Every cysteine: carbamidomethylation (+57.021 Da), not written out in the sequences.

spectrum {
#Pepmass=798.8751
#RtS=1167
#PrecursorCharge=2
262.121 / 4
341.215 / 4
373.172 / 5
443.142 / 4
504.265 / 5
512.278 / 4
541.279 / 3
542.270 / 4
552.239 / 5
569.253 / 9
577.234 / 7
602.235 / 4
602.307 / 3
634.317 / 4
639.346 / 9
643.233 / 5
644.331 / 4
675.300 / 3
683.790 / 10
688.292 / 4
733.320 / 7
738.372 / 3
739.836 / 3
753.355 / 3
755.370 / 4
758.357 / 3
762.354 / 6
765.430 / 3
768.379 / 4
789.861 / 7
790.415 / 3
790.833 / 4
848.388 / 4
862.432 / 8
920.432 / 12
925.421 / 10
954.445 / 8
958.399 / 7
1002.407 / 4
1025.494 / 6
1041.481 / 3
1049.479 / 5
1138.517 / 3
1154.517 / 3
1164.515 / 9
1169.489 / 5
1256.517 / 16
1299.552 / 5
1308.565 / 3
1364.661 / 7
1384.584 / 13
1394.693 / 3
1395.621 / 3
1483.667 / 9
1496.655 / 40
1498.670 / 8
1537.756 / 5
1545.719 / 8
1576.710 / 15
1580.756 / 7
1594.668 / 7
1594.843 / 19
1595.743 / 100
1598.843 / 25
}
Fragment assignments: 504.265 (y4) | 762.354 (y6 +EE) | 925.421 (y7 +Y) | 1169.489 (y9 +DE) | 1256.517 (y10 +S) | 1384.584 (y11 +Q) | 341.215 (b3 +VLQ) | 373.172 (y3-H2O) | 683.790 (y11-H2O^2) | 789.861 (p-H2O^2)
Possible peptides:
1) VLQSDEYEEIEDK: 99%
Modifications: none; Elemental formula: C68H105N15O29; Precursor mass error: +9.6 ppm; Bonds covered: 6 of 12; Measured neutral mass: 1595.736 Da; Residues whose order the peaks leave open: V1-L2, D5-E6, I10-K13

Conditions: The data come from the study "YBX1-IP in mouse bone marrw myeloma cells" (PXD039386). Organism of origin: Mus musculus. The sample: material: bone marrow myeloma cells; treatment: immunoprecipitation with anti-YBX1 antibody; extract: YBX1 immunoprecipitate, in-gel trypsin digest. Cleaved with trypsin. Fragmentation by CID; spectra measured on Q Exactive HF.